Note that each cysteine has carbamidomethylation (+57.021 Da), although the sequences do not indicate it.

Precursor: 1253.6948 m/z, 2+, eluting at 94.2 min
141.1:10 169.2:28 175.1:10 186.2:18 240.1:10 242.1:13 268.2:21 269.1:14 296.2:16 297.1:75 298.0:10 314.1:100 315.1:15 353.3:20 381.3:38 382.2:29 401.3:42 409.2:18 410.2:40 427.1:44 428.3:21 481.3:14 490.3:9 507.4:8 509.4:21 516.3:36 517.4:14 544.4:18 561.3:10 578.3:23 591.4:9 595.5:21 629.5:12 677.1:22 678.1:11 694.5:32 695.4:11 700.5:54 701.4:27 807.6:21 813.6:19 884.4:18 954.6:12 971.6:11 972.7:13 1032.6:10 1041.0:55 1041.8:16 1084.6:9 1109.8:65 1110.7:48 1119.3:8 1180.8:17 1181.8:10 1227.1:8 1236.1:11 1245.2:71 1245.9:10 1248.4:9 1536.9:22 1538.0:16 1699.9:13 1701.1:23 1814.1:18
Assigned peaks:
ion	m/z
b2-NH3	169.2
y1	175.1
b2	186.2
b3-H2O	296.2
b3-NH3	297.1
b3	314.1
y3	401.3
b4-H2O	409.2
b4-NH3	410.2
b4	427.1
b5-NH3	507.4
y4	516.3
y4 isotope	517.4
b6-NH3	578.3
b6	595.5
y5	629.5
b7	694.5
b7 isotope	695.4
y6	700.5
y6 isotope	701.4
b8	807.6
y7	813.6
y8	884.4
y20++	1041.0
b11	1084.6
y10	1109.8
y10 isotope	1110.7
y11	1180.8
y11 isotope	1181.8
y15	1536.9
y15 isotope	1538.0
y16	1699.9
What it could be:
- QGQIPAVIYGGNQAPQAIAIDLIR (99%)
Modified residues: none
Elemental formula: C112H184N32O33
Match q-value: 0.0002
Species: Methylorubrum extorquens
Observed mass: 2505.375 Da

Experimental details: Taxonomy: Methylorubrum extorquens PA1. Recorded for this sample: strain: PA1; material: bacterial cells. Peptides were generated by digestion with trypsin. Acquisition details: instrument Orbitrap Fusion, fragmentation HCD. The fragment scans are low resolution (about ±0.5 m/z).